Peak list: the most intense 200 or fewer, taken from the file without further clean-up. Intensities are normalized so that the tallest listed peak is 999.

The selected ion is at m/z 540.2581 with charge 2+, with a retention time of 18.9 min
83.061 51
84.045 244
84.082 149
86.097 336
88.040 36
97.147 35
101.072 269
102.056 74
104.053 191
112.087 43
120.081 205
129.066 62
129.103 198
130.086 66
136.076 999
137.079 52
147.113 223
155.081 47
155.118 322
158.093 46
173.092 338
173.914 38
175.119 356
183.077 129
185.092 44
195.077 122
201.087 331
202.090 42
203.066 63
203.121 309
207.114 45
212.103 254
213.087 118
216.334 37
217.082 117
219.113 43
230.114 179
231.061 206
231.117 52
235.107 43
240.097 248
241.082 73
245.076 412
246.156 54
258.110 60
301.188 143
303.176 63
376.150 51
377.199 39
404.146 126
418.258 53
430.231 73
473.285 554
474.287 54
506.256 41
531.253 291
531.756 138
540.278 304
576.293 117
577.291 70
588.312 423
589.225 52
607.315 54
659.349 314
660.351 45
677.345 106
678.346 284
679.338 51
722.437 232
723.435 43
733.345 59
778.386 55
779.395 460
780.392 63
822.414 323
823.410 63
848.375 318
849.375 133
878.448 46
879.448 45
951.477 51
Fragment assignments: 84.045 [immonium E-H2O]; 86.097 [immonium L/I]; 88.040 [immonium D]; 101.072 [a1]; 102.056 [immonium E]; 112.087 [immonium R-NH3]; 136.076 [immonium Y]; 137.079 [immonium Y+i]; 158.093 [y1-NH3]; 175.119 [y1]; 207.114 [internal YA-CO]; 230.114 [a2]; 231.117 [a2+i]; 235.107 [internal YA]; 240.097 [b2-H2O]; 241.082 [b2-NH3]; 258.110 [b2]; 303.176 [y2]; 404.146 [b3-NH3]; 473.285 [y4]; 474.287 [y4+i]; 531.253 [p-H2O²⁺]; 531.756 [p-H2O²⁺+i]; 588.312 [y5]; 589.225 [b5-H2O]; 659.349 [y6]; 660.351 [y6+i]; 822.414 [y7]; 823.410 [y7+i]
Suggested sequence: QEYADGIQR
P(correct): 99%
Close rivals: none close
Chemical formula: C45H70N14O17
Precursor mass error: -2.5 ppm
Share of listed intensity explained: 44%
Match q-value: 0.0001
Protein match: Glutamate--tRNA ligase 1 (gltX1, A1B0F1)
Protein positions: 50-58
Observed mass: 1078.502 Da
Stretches of unproven order: Q1-E2, G6-I7

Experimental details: The sample comes from Paracoccus denitrificans PD1222. Sample details: strain: PD1222; material: cells; time: mid-exponential phase; extract: SDS lysate, tryptic peptides (SP3). Proteins were digested with trypsin. Instrument for these spectra: Q Exactive.